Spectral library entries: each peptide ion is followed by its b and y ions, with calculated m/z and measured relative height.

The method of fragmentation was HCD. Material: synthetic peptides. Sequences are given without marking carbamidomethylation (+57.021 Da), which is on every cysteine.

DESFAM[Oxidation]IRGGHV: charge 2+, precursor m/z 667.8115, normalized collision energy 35
[118.086:6] [y1]
[245.077:100] [b2]
[255.145:22] [y2]
[312.167:3] [y3]
[332.109:49] [b3]
[369.188:11] [y4]
[393.208:2] [y7^2]
[428.727:10] [y8^2]
[479.177:2] [b4]
[502.261:11] [y9^2]
[525.289:24] [y5]
[545.777:23] [y10^2]
[550.214:3] [b5]
[609.272:5] [b11^2]
[610.298:4] [y11^2]
[638.373:27] [y6]
[785.409:24] [y7]
[856.446:40] [y8]
[966.435:2] [b8]
[1003.514:15] [y9]
[1080.478:7] [b10]
[1090.546:11] [y10]

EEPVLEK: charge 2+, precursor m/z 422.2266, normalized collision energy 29
[147.113:27] [y1]
[259.092:14] [b2]
[276.155:29] [y2]
[293.184:100] [y5^2]
[389.239:58] [y3]
[488.308:23] [y4]
[585.361:91] [y5]

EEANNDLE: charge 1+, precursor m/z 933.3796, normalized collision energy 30
[259.092:100] [b2]
[261.145:72] [y2]
[330.130:60] [b3]
[444.173:43] [b4]
[558.215:34] [b5]
[673.242:72] [b6]
[675.294:28] [y6]